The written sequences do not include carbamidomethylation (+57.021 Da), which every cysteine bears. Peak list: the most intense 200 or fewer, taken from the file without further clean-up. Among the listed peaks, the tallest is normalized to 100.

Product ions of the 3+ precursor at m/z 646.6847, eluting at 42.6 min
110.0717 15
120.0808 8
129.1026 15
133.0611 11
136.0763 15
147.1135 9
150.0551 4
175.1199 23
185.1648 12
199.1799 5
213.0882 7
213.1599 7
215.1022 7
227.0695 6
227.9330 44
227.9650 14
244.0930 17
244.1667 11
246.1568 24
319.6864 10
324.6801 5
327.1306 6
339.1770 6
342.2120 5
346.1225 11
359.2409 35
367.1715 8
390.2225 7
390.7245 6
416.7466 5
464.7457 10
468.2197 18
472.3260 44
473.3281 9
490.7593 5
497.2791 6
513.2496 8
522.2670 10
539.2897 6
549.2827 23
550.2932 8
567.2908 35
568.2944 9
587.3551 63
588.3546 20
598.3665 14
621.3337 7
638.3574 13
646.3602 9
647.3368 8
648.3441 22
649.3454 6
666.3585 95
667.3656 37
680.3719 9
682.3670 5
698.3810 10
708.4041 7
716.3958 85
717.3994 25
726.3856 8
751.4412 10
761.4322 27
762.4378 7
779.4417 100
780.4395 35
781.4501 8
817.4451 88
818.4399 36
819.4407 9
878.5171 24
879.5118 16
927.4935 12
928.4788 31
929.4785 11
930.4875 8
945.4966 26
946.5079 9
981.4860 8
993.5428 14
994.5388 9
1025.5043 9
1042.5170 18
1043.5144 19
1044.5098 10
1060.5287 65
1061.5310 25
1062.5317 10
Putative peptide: ATGHTVVLVDQTEDILAR
Chance of being right: 99%
Modified residues: none
Elemental formula: C83H140N24O29
Mass error: +5.4 ppm
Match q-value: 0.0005
Fragment assignments: imm(H) 110.0717, y1 175.1199, internal VL-CO 185.1648, internal VL 213.1599, internal VD 215.1022, internal DQ 244.0930, y2 246.1568, b7-H2O(2+) 324.6801, a4 339.1770, y3-NH3 342.2120, internal TED 346.1225, y3 359.2409, b4 367.1715, b8(2+) 390.2225, b8(2+) M+1 390.7245, y8-NH3(2+) 464.7457, b5 468.2197, y4 472.3260, y4 M+1 473.3281, b10(2+) 497.2791, b6-H2O 549.2827, b6 567.2908, b6 M+1 568.2944, y5 587.3551, y5 M+1 588.3546, b7-H2O 648.3441, b7-H2O M+1 649.3454, b7 666.3585, b7 M+1 667.3656, y6-H2O 698.3810, y6 716.3958, y6 M+1 717.3994, b8-H2O 761.4322, b8-H2O M+1 762.4378, b8 779.4417, b8 M+1 780.4395, y7 817.4451, b9 878.5171, y8-H2O 927.4935, y8-NH3 928.4788, y8-NH3 M+1 929.4785, y8-NH3 M+2 930.4875, y8 945.4966, y8 M+1 946.5079, b10 993.5428, b10 M+1 994.5388, y9-H2O 1042.5170, y9-NH3 1043.5144, y9-NH3 M+1 1044.5098, y9 1060.5287, y9 M+1 1061.5310, y9 M+2 1062.5317

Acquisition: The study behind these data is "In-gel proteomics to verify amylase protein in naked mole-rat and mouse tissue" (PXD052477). Species in the dataset: Mus musculus and Heterocephalus glaber. Experimental condition: extract: in-gel tryptic digest. Protease for the digest: trypsin. Acquisition details: instrument Orbitrap Exploris 480, fragmentation HCD.